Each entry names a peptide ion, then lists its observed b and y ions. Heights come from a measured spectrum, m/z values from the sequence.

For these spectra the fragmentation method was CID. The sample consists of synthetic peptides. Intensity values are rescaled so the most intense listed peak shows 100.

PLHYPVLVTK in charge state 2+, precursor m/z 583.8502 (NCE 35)
211.14 → 3 (b2)
248.16 → 3 (y2)
347.23 → 3 (y3)
348.20 → 13 (b3)
410.74 → 1 (b7++)
460.31 → 2 (y4)
478.78 → 100 (y8++)
510.80 → 3 (b9++)
511.27 → 13 (b4)
535.32 → 13 (y9++)
559.38 → 1 (y5)
656.43 → 38 (y6)
707.39 → 2 (b6)
819.50 → 45 (y7)
820.47 → 13 (b7)
919.54 → 11 (b8)
956.56 → 17 (y8)
1020.59 → 3 (b9)

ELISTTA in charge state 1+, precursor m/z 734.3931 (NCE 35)
243.13 → 8 (b2)
292.15 → 3 (y3)
356.22 → 27 (b3)
379.18 → 31 (y4)
443.25 → 20 (b4)
492.27 → 34 (y5)
544.30 → 51 (b5)
645.35 → 100 (b6)

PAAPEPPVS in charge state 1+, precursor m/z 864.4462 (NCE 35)
302.17 → 3 (y3)
399.22 → 100 (y4)
466.23 → 10 (b5)
563.28 → 4 (b6)
625.32 → 44 (y6)
660.34 → 2 (b7)
696.36 → 20 (y7)
759.40 → 60 (b8)